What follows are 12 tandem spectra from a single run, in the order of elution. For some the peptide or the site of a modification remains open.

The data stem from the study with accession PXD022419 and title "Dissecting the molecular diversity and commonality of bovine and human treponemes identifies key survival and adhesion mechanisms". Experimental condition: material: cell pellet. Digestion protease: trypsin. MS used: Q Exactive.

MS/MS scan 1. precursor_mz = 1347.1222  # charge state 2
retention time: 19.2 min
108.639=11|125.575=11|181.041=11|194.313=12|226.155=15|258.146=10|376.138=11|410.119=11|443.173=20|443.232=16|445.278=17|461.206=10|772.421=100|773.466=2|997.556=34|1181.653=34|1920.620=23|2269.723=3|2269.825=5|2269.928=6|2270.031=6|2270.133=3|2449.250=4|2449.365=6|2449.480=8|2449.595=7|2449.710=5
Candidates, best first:
1) SGTSGSGSSSSGGSGGSGGNPSPKPTEAVQK | 60%
2) other | 40%
Explained peaks:
108.639=11 (?)|125.575=11 (?)|181.041=11 (?)|194.313=12 (?)|226.155=15 (int. PK)|258.146=10 (y2-NH3)|376.138=11 (?)|410.119=11 (?)|443.173=20 (?)|443.232=16 (?)|445.278=17 (y4)|461.206=10 (?)|772.421=100 (y7)|773.466=2 (?)|997.556=34 (y9)|1181.653=34 (y11)|1920.620=23 (?)|2269.723=3 (?)|2269.825=5 (?)|2269.928=6 (?)|2270.031=6 (?)|2270.133=3 (?)|2449.250=4 (?)|2449.365=6 (?)|2449.480=8 (?)|2449.595=7 (?)|2449.710=5 (?)

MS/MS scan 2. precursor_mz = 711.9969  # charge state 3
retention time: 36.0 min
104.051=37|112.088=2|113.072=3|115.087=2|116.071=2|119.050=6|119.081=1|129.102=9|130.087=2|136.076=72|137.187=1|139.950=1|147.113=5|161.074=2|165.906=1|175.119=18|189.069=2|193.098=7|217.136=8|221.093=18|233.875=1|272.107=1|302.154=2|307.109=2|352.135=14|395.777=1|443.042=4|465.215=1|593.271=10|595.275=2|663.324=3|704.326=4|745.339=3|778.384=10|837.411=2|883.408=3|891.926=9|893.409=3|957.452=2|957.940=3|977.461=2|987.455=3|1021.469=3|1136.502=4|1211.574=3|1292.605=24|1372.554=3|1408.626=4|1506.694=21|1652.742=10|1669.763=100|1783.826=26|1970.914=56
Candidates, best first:
1) YGMIYVDRDNEGKGTMER | 99%
Formula: C89H140N26O31S2 | Mass error: +3.3 ppm | Bonds covered: 12 of 17 | Protein: 6-phospho-beta-glucosidase (bglA, A0A0B7GVP2)
Explained peaks:
104.051=37 (Imm-M)|112.088=2 (Imm-R-NH3)|113.072=3 (?)|115.087=2 (?)|116.071=2 (?)|119.050=6 (?)|119.081=1 (?)|129.102=9 (?)|130.087=2 (?)|136.076=72 (Imm-Y)|137.187=1 (?)|139.950=1 (?)|147.113=5 (?)|161.074=2 (int. GM-CO)|165.906=1 (?)|175.119=18 (y1)|189.069=2 (int. GM)|193.098=7 (a2)|217.136=8 (?)|221.093=18 (b2)|233.875=1 (?)|272.107=1 (?)|302.154=2 (int. GMI)|307.109=2 (?)|352.135=14 (b3)|395.777=1 (?)|443.042=4 (?)|465.215=1 (b4)|593.271=10 (y5)|595.275=2 (?)|663.324=3 (?)|704.326=4 (y12^2)|745.339=3 (y13-NH3^2)|778.384=10 (y7)|837.411=2 (?)|883.408=3 (y15-NH3^2)|891.926=9 (y15^2)|893.409=3 (?)|957.452=2 (y16^2)|957.940=3 (?)|977.461=2 (?)|987.455=3 (?)|1021.469=3 (y9)|1136.502=4 (y10)|1211.574=3 (?)|1292.605=24 (y11)|1372.554=3 (?)|1408.626=4 (?)|1506.694=21 (y13)|1652.742=10 (y14-NH3)|1669.763=100 (y14)|1783.826=26 (?)|1970.914=56 (y17)

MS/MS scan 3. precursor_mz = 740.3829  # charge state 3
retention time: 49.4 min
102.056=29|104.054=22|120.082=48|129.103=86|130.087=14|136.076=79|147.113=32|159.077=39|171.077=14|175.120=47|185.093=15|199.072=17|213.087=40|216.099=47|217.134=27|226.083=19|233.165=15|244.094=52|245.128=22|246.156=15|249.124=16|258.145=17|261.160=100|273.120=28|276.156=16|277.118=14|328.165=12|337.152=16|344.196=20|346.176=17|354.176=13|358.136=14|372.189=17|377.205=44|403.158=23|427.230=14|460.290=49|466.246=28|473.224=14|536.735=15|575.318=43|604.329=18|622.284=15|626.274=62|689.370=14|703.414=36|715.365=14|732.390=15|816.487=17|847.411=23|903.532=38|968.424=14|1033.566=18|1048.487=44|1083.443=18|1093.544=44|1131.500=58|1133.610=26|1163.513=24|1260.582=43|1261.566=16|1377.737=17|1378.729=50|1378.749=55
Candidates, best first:
1) NENKNELPFTESLKDTIAR | 99%
Formula: C95H155N27O34 | Mass error: +1.8 ppm | Bonds covered: 11 of 18 | Protein: 2,3-bisphosphoglycerate-dependent phosphoglycerate mutase (gpmA, A0A0B7GTS8)
Explained peaks:
102.056=29 (Imm-E)|104.054=22 (?)|120.082=48 (Imm-F)|129.103=86 (?)|130.087=14 (?)|136.076=79 (?)|147.113=32 (?)|159.077=39 (?)|171.077=14 (?)|175.120=47 (y1)|185.093=15 (?)|199.072=17 (?)|213.087=40 (?)|216.099=47 (a2)|217.134=27 (?)|226.083=19 (b2-H2O)|233.165=15 (?)|244.094=52 (b2)|245.128=22 (?)|246.156=15 (y2)|249.124=16 (?)|258.145=17 (?)|261.160=100 (?)|273.120=28 (?)|276.156=16 (?)|277.118=14 (?)|328.165=12 (int. PFT-H2O)|337.152=16 (?)|344.196=20 (?)|346.176=17 (int. PFT)|354.176=13 (?)|358.136=14 (b3)|372.189=17 (?)|377.205=44 (?)|403.158=23 (?)|427.230=14 (?)|460.290=49 (y4)|466.246=28 (?)|473.224=14 (?)|536.735=15 (?)|575.318=43 (y5)|604.329=18 (?)|622.284=15 (?)|626.274=62 (?)|689.370=14 (y12^2)|703.414=36 (y6)|715.365=14 (?)|732.390=15 (?)|816.487=17 (y7)|847.411=23 (?)|903.532=38 (y8)|968.424=14 (?)|1033.566=18 (?)|1048.487=44 (?)|1083.443=18 (?)|1093.544=44 (?)|1131.500=58 (?)|1133.610=26 (y10)|1163.513=24 (?)|1260.582=43 (?)|1261.566=16 (?)|1377.737=17 (y12)|1378.729=50 (?)|1378.749=55 (?)
Another precursor seems to contribute: SAGGVEFLSNPDSNDQNLTEK, 3+, precursor 741.35. Ions: y1 147.113, b2 159.077, b4 273.120, y2 276.156, b5 372.189, y3 377.205, y5 604.329, y6 732.390, y9 1048.487, y10 1163.513, b13 1261.566

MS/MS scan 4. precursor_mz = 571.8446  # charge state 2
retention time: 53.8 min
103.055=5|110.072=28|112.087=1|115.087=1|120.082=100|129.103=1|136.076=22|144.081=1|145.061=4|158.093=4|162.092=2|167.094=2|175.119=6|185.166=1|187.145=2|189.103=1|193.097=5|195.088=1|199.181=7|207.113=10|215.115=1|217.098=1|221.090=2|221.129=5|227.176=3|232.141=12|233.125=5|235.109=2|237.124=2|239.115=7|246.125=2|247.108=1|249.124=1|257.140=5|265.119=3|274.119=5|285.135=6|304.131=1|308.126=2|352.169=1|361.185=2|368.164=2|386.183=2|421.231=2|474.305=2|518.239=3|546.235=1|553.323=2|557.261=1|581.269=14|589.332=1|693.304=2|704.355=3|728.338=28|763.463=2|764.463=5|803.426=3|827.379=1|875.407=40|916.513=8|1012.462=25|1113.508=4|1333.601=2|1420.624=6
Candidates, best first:
1) IILVDDSIVR | 90%
Formula: C51H91N13O16 | Mass error: +3.5 ppm | Bonds covered: 6 of 9 | Protein: Amidophosphoribosyltransferase (purF, A0A0B7GYQ4)
Explained peaks:
103.055=5 (?)|110.072=28 (?)|112.087=1 (Imm-R-NH3)|115.087=1 (?)|120.082=100 (?)|129.103=1 (?)|136.076=22 (?)|144.081=1 (?)|145.061=4 (?)|158.093=4 (y1-NH3)|162.092=2 (?)|167.094=2 (?)|175.119=6 (y1)|185.166=1 (?)|187.145=2 (?)|189.103=1 (?)|193.097=5 (?)|195.088=1 (?)|199.181=7 (a2)|207.113=10 (?)|215.115=1 (?)|217.098=1 (?)|221.090=2 (?)|221.129=5 (?)|227.176=3 (b2)|232.141=12 (?)|233.125=5 (?)|235.109=2 (?)|237.124=2 (?)|239.115=7 (?)|246.125=2 (?)|247.108=1 (?)|249.124=1 (?)|257.140=5 (?)|265.119=3 (?)|274.119=5 (?)|285.135=6 (?)|304.131=1 (?)|308.126=2 (?)|352.169=1 (?)|361.185=2 (?)|368.164=2 (?)|386.183=2 (?)|421.231=2 (?)|474.305=2 (y4)|518.239=3 (?)|546.235=1 (?)|553.323=2 (?)|557.261=1 (?)|581.269=14 (?)|589.332=1 (y5)|693.304=2 (?)|704.355=3 (y6)|728.338=28 (?)|763.463=2 (?)|764.463=5 (?)|803.426=3 (y7)|827.379=1 (?)|875.407=40 (?)|916.513=8 (y8)|1012.462=25 (?)|1113.508=4 (?)|1333.601=2 (?)|1420.624=6 (?)
Another precursor seems to contribute: GSFSGYTHFFGYEGR, 3+, precursor 571.26. Ions: b2 145.061, y2 232.141, y3 361.185, y5 581.269, y6 728.338, y7 875.407, y8 1012.462, y9 1113.508, y11 1333.601, y12 1420.624

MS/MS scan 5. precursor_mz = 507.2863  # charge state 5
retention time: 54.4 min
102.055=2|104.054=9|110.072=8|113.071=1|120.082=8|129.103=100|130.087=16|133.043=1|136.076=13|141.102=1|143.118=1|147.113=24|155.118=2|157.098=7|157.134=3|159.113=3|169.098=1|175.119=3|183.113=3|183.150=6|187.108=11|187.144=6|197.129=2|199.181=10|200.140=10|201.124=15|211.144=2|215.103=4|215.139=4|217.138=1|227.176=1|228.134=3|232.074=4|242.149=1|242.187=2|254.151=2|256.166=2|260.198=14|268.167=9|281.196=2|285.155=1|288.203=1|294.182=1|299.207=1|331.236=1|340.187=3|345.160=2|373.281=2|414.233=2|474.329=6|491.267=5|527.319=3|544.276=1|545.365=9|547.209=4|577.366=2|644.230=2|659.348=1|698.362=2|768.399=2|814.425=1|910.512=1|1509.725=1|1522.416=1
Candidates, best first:
1) AKVDLPIEVHTHATTGMSVATLIK | 90%
Formula: C112H190N30O34S | Mass error: +6.7 ppm | Bonds covered: 9 of 23 | Protein: Oxaloacetate decarboxylase alpha chain (oadA, A0A0B7GW12)
Explained peaks:
102.055=2 (Imm-E)|104.054=9 (Imm-M)|110.072=8 (Imm-H)|113.071=1 (?)|120.082=8 (?)|129.103=100 (y1-H2O)|130.087=16 (y1-NH3)|133.043=1 (?)|136.076=13 (?)|141.102=1 (b3-H2O^2)|143.118=1 (?)|147.113=24 (y1)|155.118=2 (?)|157.098=7 (?)|157.134=3 (?)|159.113=3 (?)|169.098=1 (?)|175.119=3 (?)|183.113=3 (b2-NH3)|183.150=6 (?)|187.108=11 (?)|187.144=6 (y3^2)|197.129=2 (?)|199.181=10 (?)|200.140=10 (b2)|201.124=15 (?)|211.144=2 (?)|215.103=4 (?)|215.139=4 (?)|217.138=1 (?)|227.176=1 (?)|228.134=3 (?)|232.074=4 (?)|242.149=1 (?)|242.187=2 (y2-H2O)|254.151=2 (?)|256.166=2 (?)|260.198=14 (y2)|268.167=9 (?)|281.196=2 (b3-H2O)|285.155=1 (?)|288.203=1 (?)|294.182=1 (?)|299.207=1 (b3)|331.236=1 (?)|340.187=3 (int. PIE)|345.160=2 (?)|373.281=2 (y3)|414.233=2 (b4)|474.329=6 (y4)|491.267=5 (?)|527.319=3 (b5)|544.276=1 (?)|545.365=9 (y5)|547.209=4 (?)|577.366=2 (?)|644.230=2 (?)|659.348=1 (?)|698.362=2 (?)|768.399=2 (?)|814.425=1 (?)|910.512=1 (?)|1509.725=1 (?)|1522.416=1 (?)

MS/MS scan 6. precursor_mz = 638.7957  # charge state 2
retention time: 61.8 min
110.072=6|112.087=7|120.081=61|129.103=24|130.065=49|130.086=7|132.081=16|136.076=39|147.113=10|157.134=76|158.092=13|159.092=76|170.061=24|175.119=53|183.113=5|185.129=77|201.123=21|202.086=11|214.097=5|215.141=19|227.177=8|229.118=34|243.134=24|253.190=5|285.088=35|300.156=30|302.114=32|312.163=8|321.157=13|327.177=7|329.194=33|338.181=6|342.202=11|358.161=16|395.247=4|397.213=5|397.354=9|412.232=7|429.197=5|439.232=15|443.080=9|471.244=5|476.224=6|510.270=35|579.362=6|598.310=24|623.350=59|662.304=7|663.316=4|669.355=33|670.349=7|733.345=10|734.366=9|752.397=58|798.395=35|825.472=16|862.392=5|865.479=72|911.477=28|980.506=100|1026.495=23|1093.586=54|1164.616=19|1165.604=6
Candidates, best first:
1) WDLEAWM(+15.99)PGR | 99%
Formula: C58H81N15O16S | Mass error: +4.9 ppm | Bonds covered: 7 of 9
Explained peaks:
110.072=6 (?)|112.087=7 (Imm-R-NH3)|120.081=61 (?)|129.103=24 (?)|130.065=49 (?)|130.086=7 (?)|132.081=16 (?)|136.076=39 (?)|147.113=10 (?)|157.134=76 (?)|158.092=13 (y1-NH3)|159.092=76 (Imm-W)|170.061=24 (?)|175.119=53 (y1)|183.113=5 (?)|185.129=77 (?)|201.123=21 (?)|202.086=11 (?)|214.097=5 (?)|215.141=19 (?)|227.177=8 (?)|229.118=34 (?)|243.134=24 (?)|253.190=5 (?)|285.088=35 (?)|300.156=30 (?)|302.114=32 (b2)|312.163=8 (y3-NH3)|321.157=13 (?)|327.177=7 (?)|329.194=33 (y3)|338.181=6 (?)|342.202=11 (?)|358.161=16 (?)|395.247=4 (?)|397.213=5 (?)|397.354=9 (?)|412.232=7 (y4-CH4SO)|429.197=5 (?)|439.232=15 (?)|443.080=9 (?)|471.244=5 (?)|476.224=6 (y4)|510.270=35 (?)|579.362=6 (?)|598.310=24 (y5-CH4SO)|623.350=59 (?)|662.304=7 (y5)|663.316=4 (?)|669.355=33 (?)|670.349=7 (?)|733.345=10 (y6)|734.366=9 (?)|752.397=58 (?)|798.395=35 (y7-CH4SO)|825.472=16 (?)|862.392=5 (y7)|865.479=72 (?)|911.477=28 (y8-CH4SO)|980.506=100 (?)|1026.495=23 (y9-CH4SO)|1093.586=54 (?)|1164.616=19 (?)|1165.604=6 (?)
Another precursor seems to contribute: LALDLEIATYR, 2+, precursor 639.36. Ions: b2 185.129, y2 338.181, y3 439.232, y4 510.270, y5 623.350, y6 752.397, y7 865.479, y8 980.506, y9 1093.586

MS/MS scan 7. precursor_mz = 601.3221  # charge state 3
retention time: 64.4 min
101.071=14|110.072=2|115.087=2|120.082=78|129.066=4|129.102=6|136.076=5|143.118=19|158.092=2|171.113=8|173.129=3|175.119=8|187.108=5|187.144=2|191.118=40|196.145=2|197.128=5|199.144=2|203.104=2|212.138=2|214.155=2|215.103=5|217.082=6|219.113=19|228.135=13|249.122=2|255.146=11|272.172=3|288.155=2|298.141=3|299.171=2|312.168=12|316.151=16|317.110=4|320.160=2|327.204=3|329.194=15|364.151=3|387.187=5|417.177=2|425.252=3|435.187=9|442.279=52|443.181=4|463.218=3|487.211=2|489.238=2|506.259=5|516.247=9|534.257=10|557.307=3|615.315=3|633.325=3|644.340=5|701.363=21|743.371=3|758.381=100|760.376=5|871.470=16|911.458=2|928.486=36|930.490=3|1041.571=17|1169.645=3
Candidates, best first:
1) AFTDVVQIGIGGSDLGPR | 99%
Formula: C79H128N22O26 | Mass error: +4.1 ppm | Bonds covered: 16 of 17 | Protein: Glucose-6-phosphate isomerase (pgi, A0A0B7H033)
Explained peaks:
101.071=14 (Imm-Q)|110.072=2 (?)|115.087=2 (?)|120.082=78 (Imm-F)|129.066=4 (?)|129.102=6 (?)|136.076=5 (?)|143.118=19 (int. IG-CO)|158.092=2 (y1-NH3)|171.113=8 (int. IG)|173.129=3 (?)|175.119=8 (y1)|187.108=5 (int. DV-CO)|187.144=2 (?)|191.118=40 (a2)|196.145=2 (?)|197.128=5 (?)|199.144=2 (int. VV)|203.104=2 (?)|212.138=2 (?)|214.155=2 (?)|215.103=5 (int. DV)|217.082=6 (int. TD)|219.113=19 (b2)|228.135=13 (int. VQ)|249.122=2 (int. FT)|255.146=11 (y2-NH3)|272.172=3 (y2)|288.155=2 (?)|298.141=3 (int. TDV-H2O)|299.171=2 (int. QIG)|312.168=12 (y3-NH3)|316.151=16 (int. TDV)|317.110=4 (int. GGSD)|320.160=2 (b3)|327.204=3 (int. VVQ)|329.194=15 (y3)|364.151=3 (int. FTD)|387.187=5 (?)|417.177=2 (b4-H2O)|425.252=3 (y4-NH3)|435.187=9 (b4)|442.279=52 (y4)|443.181=4 (?)|463.218=3 (int. FTDV)|487.211=2 (?)|489.238=2 (?)|506.259=5 (a5)|516.247=9 (b5-H2O)|534.257=10 (b5)|557.307=3 (y5)|615.315=3 (b6-H2O)|633.325=3 (b6)|644.340=5 (y6)|701.363=21 (y7)|743.371=3 (b7-H2O)|758.381=100 (y8)|760.376=5 (?)|871.470=16 (y9)|911.458=2 (y10-NH3)|928.486=36 (y10)|930.490=3 (?)|1041.571=17 (y11)|1169.645=3 (?)

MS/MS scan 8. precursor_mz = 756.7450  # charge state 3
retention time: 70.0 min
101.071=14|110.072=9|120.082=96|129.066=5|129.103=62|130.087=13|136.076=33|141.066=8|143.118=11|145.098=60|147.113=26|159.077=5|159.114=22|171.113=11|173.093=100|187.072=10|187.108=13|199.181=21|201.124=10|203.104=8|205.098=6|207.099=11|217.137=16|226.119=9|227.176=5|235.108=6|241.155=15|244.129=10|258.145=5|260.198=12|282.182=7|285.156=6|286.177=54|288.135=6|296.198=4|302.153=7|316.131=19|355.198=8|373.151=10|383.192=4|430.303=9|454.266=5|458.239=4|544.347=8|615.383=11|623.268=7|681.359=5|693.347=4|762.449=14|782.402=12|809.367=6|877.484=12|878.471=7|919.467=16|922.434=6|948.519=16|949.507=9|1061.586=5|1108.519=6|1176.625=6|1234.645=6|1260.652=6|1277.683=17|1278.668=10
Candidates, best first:
1) TALISVYDKTDIADFANGLIK | 99%
Formula: C103H166N24O33 | Mass error: +3.6 ppm | Bonds covered: 12 of 20 | Protein: Bifunctional purine biosynthesis protein PurH (purH, A0A0B7GX43)
Explained peaks:
101.071=14 (?)|110.072=9 (?)|120.082=96 (Imm-F)|129.066=5 (?)|129.103=62 (y1-H2O)|130.087=13 (y1-NH3)|136.076=33 (Imm-Y)|141.066=8 (?)|143.118=11 (int. GL-CO)|145.098=60 (a2)|147.113=26 (y1)|159.077=5 (int. AD-CO)|159.114=22 (int. SV-CO)|171.113=11 (int. GL)|173.093=100 (b2)|187.072=10 (int. AD)|187.108=13 (int. SV)|199.181=21 (int. LI-CO)|201.124=10 (int. IS)|203.104=8 (?)|205.098=6 (?)|207.099=11 (?)|217.137=16 (?)|226.119=9 (?)|227.176=5 (int. LI)|235.108=6 (?)|241.155=15 (?)|244.129=10 (int. DK)|258.145=5 (?)|260.198=12 (y2)|282.182=7 (?)|285.156=6 (int. NGL)|286.177=54 (b3)|288.135=6 (?)|296.198=4 (?)|302.153=7 (?)|316.131=19 (?)|355.198=8 (?)|373.151=10 (?)|383.192=4 (?)|430.303=9 (y4)|454.266=5 (?)|458.239=4 (?)|544.347=8 (y5)|615.383=11 (y6)|623.268=7 (?)|681.359=5 (?)|693.347=4 (?)|762.449=14 (y7)|782.402=12 (?)|809.367=6 (?)|877.484=12 (y8)|878.471=7 (?)|919.467=16 (?)|922.434=6 (?)|948.519=16 (y9)|949.507=9 (?)|1061.586=5 (?)|1108.519=6 (?)|1176.625=6 (y11)|1234.645=6 (?)|1260.652=6 (y12-NH3)|1277.683=17 (y12)|1278.668=10 (?)

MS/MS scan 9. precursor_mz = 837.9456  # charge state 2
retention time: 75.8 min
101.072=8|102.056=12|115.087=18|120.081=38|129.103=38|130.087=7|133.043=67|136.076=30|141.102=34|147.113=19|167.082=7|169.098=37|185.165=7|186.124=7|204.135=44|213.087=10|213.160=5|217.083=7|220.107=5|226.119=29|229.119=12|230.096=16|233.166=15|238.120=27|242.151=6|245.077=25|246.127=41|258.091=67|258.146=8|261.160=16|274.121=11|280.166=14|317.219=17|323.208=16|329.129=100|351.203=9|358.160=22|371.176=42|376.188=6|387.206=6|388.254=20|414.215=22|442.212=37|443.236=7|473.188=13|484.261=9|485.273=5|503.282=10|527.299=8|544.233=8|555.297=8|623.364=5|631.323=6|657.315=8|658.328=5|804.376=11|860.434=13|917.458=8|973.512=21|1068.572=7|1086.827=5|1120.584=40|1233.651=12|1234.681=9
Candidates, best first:
1) APC(+57.02)IIFIDELDAIGK | 75%
2) APC(+57.02)IIFIDEIDAIGK | 25%
Explained peaks for the leading candidate:
101.072=8 (?)|102.056=12 (Imm-E)|115.087=18 (?)|120.081=38 (Imm-F)|129.103=38 (y1-H2O)|130.087=7 (y1-NH3)|133.043=67 (Imm-C(cam))|136.076=30 (?)|141.102=34 (a2)|147.113=19 (y1)|167.082=7 (?)|169.098=37 (b2)|185.165=7 (?)|186.124=7 (y2-H2O)|204.135=44 (y2)|213.087=10 (?)|213.160=5 (?)|217.083=7 (?)|220.107=5 (?)|226.119=29 (?)|229.119=12 (?)|230.096=16 (?)|233.166=15 (?)|238.120=27 (?)|242.151=6 (int. AIG)|245.077=25 (?)|246.127=41 (?)|258.091=67 (?)|258.146=8 (?)|261.160=16 (?)|274.121=11 (?)|280.166=14 (?)|317.219=17 (y3)|323.208=16 (?)|329.129=100 (b3)|351.203=9 (?)|358.160=22 (int. IDE)|371.176=42 (int. PC(+57.02)I)|376.188=6 (int. FID)|387.206=6 (int. C(+57.02)II)|388.254=20 (y4)|414.215=22 (a4)|442.212=37 (b4)|443.236=7 (?)|473.188=13 (int. DELD)|484.261=9 (int. PC(+57.02)II)|485.273=5 (y5-H2O)|503.282=10 (y5)|527.299=8 (a5)|544.233=8 (?)|555.297=8 (b5)|623.364=5 (?)|631.323=6 (int. PC(+57.02)IIF)|657.315=8 (?)|658.328=5 (?)|804.376=11 (?)|860.434=13 (y8)|917.458=8 (?)|973.512=21 (y9)|1068.572=7 (?)|1086.827=5 (?)|1120.584=40 (y10)|1233.651=12 (y11)|1234.681=9 (?)

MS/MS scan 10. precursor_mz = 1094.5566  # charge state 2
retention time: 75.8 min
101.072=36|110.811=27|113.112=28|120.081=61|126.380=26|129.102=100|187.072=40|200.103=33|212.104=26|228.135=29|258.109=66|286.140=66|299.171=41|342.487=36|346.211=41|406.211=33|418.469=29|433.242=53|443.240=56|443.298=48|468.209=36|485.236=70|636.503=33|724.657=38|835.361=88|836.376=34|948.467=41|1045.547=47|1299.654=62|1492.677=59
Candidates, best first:
1) VGEAQVLEELTALSDEASAQK | 90%
Formula: C92H154N24O37 | Mass error: +3.6 ppm | Bonds covered: 5 of 20 | Protein: Histidine--tRNA ligase (hisS, A0AAE6M688)
Explained peaks:
101.072=36 (Imm-Q)|110.811=27 (?)|113.112=28 (?)|120.081=61 (?)|126.380=26 (?)|129.102=100 (a2)|187.072=40 (?)|200.103=33 (?)|212.104=26 (?)|228.135=29 (?)|258.109=66 (int. GEA)|286.140=66 (b3)|299.171=41 (int. AQV)|342.487=36 (?)|346.211=41 (y3)|406.211=33 (?)|418.469=29 (?)|433.242=53 (y4)|443.240=56 (?)|443.298=48 (?)|468.209=36 (b5-NH3)|485.236=70 (b5)|636.503=33 (?)|724.657=38 (?)|835.361=88 (?)|836.376=34 (?)|948.467=41 (y9)|1045.547=47 (?)|1299.654=62 (?)|1492.677=59 (?)

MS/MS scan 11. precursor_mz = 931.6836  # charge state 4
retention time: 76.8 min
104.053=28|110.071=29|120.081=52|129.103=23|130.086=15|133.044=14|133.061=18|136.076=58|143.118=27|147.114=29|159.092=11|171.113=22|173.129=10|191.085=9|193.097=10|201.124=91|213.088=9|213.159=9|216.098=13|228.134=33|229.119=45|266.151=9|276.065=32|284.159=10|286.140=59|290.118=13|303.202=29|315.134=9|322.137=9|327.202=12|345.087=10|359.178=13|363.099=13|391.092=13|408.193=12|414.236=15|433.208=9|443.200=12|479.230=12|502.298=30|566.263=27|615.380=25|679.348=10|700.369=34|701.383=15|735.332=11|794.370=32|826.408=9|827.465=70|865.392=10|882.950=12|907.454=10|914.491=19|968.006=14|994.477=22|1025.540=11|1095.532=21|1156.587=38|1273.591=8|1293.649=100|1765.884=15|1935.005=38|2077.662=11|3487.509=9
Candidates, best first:
1) DIGYTNAEFGLDC(+57.02)DSMAVINMIHNQSPDIAQGVK | 90%
Formula: C158H247N43O55S3 | Mass error: +1.0 ppm | Bonds covered: 14 of 33 | Protein: S-adenosylmethionine synthase (metK, A0A0B7GQP7)
Explained peaks:
104.053=28 (Imm-M)|110.071=29 (Imm-H)|120.081=52 (Imm-F)|129.103=23 (y1-H2O)|130.086=15 (y1-NH3)|133.044=14 (Imm-C(cam))|133.061=18 (?)|136.076=58 (Imm-Y)|143.118=27 (int. IG-CO)|147.114=29 (y1)|159.092=11 (?)|171.113=22 (int. IG)|173.129=10 (?)|191.085=9 (?)|193.097=10 (?)|201.124=91 (a2)|213.088=9 (int. PD)|213.159=9 (int. VI)|216.098=13 (int. TN)|228.134=33 (int. IN)|229.119=45 (b2)|266.151=9 (?)|276.065=32 (int. DC(+57.02))|284.159=10 (?)|286.140=59 (b3)|290.118=13 (int. SMA)|303.202=29 (y3)|315.134=9 (?)|322.137=9 (int. GYT)|327.202=12 (int. VIN)|345.087=10 (?)|359.178=13 (?)|363.099=13 (?)|391.092=13 (int. DC(+57.02)D)|408.193=12 (?)|414.236=15 (y8^2)|433.208=9 (int. FGLD)|443.200=12 (?)|479.230=12 (?)|502.298=30 (y5)|566.263=27 (?)|615.380=25 (y6)|679.348=10 (?)|700.369=34 (?)|701.383=15 (?)|735.332=11 (b7)|794.370=32 (?)|826.408=9 (y15^2)|827.465=70 (y8)|865.392=10 (?)|882.950=12 (y16^2)|907.454=10 (?)|914.491=19 (y9)|968.006=14 (y18^2)|994.477=22 (?)|1025.540=11 (y10-NH3)|1095.532=21 (?)|1156.587=38 (y11)|1273.591=8 (?)|1293.649=100 (y12)|1765.884=15 (?)|1935.005=38 (y18)|2077.662=11 (?)|3487.509=9 (?)
Another precursor seems to contribute: LTSIEWGAFYDC(+57.02)SGLTSIDLSAC(+57.02)TK, 3+, precursor 932.44. Ions: y3 408.193, y4 479.230, y5 566.263, y7 794.370, y8 907.454, y9 994.477, y10 1095.532

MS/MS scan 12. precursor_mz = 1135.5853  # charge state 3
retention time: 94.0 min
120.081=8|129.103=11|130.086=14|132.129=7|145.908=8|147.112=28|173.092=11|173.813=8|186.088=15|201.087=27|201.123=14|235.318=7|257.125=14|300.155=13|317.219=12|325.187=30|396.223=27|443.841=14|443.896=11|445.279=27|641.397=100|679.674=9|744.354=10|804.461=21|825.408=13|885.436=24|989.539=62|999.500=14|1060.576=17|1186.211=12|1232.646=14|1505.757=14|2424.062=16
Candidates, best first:
1) AEVTDIANAILDGTSAIMLSGETAAGQYPVQAVK | 90%
Formula: C147H242N38O52S | Mass error: +4.7 ppm | Bonds covered: 11 of 33 | Protein: Pyruvate kinase (pyk, A0AAE6M8U2)
Explained peaks:
120.081=8 (?)|129.103=11 (y1-H2O)|130.086=14 (y1-NH3)|132.129=7 (?)|145.908=8 (?)|147.112=28 (y1)|173.092=11 (a2)|173.813=8 (?)|186.088=15 (int. AN)|201.087=27 (b2)|201.123=14 (int. VT)|235.318=7 (?)|257.125=14 (int. ANA)|300.155=13 (b3)|317.219=12 (y3)|325.187=30 (int. PVQ)|396.223=27 (int. PVQA)|443.841=14 (?)|443.896=11 (?)|445.279=27 (y4)|641.397=100 (y6)|679.674=9 (?)|744.354=10 (?)|804.461=21 (y7)|825.408=13 (?)|885.436=24 (b9)|989.539=62 (y9)|999.500=14 (?)|1060.576=17 (y10)|1186.211=12 (?)|1232.646=14 (?)|1505.757=14 (y15)|2424.062=16 (?)